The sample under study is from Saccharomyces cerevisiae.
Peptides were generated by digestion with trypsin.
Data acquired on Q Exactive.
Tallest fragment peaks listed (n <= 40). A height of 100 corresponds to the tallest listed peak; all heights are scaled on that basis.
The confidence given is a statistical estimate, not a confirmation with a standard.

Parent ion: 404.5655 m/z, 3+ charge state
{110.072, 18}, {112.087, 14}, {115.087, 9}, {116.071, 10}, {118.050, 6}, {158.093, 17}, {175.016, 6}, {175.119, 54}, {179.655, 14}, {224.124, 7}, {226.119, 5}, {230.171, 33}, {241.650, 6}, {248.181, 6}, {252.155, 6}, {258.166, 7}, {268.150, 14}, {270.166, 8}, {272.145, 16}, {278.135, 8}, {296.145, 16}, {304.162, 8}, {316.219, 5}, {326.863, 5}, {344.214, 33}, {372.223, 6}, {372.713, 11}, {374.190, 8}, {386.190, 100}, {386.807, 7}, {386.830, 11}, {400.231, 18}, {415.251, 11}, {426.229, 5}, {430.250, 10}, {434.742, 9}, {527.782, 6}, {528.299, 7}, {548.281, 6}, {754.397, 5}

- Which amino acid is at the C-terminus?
  R, that is, arginine.

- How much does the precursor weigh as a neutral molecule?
  Applying (m/z − 1.00728) × 3 yields 1210.675 Da.

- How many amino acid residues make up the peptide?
  The peptide is 8 residues long.

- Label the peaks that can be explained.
  175.119 is y1 +R, 400.231 is y3 +PQ, 434.742 is y7(2+), 344.214 is b1 +[TMT6plex]-N, 528.299 is b3 +PS, 158.093 is y1-17, 754.397 is y6-17, 426.229 is y7-17(2+), 316.219 is a1, 112.087 is immonium R-17, 230.171 is whole tag

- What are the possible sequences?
  [TMT6plex]-NPSQRPQR - high, 95%

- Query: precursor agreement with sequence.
  By calculation the m/z is 404.5651, which means an error of +1.1 ppm.